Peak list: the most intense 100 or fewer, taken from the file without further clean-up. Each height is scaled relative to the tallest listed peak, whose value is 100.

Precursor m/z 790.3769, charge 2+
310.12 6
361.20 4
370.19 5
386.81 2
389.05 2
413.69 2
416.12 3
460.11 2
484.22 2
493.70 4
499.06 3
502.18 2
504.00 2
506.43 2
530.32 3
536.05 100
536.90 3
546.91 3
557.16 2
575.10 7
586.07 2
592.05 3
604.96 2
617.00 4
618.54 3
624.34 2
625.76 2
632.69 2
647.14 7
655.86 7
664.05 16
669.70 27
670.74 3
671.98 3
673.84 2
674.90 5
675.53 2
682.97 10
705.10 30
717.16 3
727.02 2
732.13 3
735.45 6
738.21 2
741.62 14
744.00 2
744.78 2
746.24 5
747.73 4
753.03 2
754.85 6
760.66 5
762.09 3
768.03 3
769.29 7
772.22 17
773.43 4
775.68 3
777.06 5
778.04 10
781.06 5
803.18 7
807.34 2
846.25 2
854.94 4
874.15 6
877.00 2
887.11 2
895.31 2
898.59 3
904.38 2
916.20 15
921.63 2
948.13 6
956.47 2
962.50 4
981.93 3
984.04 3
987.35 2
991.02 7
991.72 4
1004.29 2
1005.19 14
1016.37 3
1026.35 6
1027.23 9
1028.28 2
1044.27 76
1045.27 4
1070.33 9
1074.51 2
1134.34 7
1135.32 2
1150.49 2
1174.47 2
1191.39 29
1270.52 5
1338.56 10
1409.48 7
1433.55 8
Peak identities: 310.12 y2 +YK, 536.05 y4 +PE, 664.05 y5 +Q, 1005.19 y7 +C(+125.05)L, 1134.34 y8 +E, 1191.39 y9 +G, 1338.56 y10 +F, 669.70 y10++, 1409.48 y11 +A, 705.10 y11++, 575.10 b6, 803.18 b7 +C(+125.05), 916.20 b8 +L, 1044.27 b9 +Q, 1270.52 b11 +PE, 1433.55 b12 +Y, 647.14 y5-NH3, 987.35 y7-H2O, 557.16 b6-H2O, 1026.35 b9-H2O, 1027.23 b9-NH3, 536.90 y4 iso1, 1028.28 b9-NH3 iso1, 1045.27 b9 iso1, 1135.32 y8 iso1
Sequences that fit: {"AVAFGEC(+125.05)LQPEYK": "near certain"}
Molecular formula: C72H106N16O22S
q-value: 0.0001
Order not fixed by the main ion series: A1-V2, P10-E11

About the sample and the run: The proteins had been digested by trypsin. Spectra were recorded on Orbitrap Fusion Lumos using CID fragmentation. Fragment m/z values are accurate only to about 0.5.